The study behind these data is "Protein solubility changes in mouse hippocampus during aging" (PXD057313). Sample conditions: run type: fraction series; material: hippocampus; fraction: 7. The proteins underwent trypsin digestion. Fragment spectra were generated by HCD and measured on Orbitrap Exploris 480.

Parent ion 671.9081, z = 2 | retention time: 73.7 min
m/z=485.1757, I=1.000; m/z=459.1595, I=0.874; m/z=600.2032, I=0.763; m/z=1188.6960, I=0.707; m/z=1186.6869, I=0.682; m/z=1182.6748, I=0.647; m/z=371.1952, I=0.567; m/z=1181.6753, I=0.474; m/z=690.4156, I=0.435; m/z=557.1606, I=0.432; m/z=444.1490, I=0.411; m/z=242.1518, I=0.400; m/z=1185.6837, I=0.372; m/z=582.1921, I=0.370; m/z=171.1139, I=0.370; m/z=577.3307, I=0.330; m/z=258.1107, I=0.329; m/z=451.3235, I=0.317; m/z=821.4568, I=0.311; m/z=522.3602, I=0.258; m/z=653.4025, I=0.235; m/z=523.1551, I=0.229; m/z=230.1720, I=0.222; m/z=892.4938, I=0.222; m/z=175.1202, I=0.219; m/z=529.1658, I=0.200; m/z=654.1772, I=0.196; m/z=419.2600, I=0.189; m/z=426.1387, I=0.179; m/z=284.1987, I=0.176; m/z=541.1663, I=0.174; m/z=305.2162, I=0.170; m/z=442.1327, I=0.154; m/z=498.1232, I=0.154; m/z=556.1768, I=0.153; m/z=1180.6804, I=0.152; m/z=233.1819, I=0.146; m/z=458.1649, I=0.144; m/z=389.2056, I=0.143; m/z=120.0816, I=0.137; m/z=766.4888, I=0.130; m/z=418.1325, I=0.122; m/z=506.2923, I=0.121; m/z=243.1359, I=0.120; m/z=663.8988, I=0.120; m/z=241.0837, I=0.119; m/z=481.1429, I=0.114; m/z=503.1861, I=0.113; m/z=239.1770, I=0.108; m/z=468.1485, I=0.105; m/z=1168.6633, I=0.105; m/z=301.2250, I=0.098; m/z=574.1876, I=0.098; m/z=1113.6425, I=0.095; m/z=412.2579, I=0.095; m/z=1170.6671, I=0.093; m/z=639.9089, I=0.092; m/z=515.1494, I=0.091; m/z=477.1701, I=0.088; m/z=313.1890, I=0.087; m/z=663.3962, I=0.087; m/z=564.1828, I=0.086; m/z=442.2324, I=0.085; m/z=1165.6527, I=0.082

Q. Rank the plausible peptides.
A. (+304.21)-NSALMAK(+304.21), probability 99%

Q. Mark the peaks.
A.
intact tag 305.2162
b1 419.2600
y1 451.3235
b2 506.2923
y2 522.3602
b3 577.3307
y3 653.4025
precursor-NH3(2+) 663.3962
precursor-NH3(2+) iso1 663.8988
b4 690.4156
y4 766.4888
b5 821.4568
b6 892.4938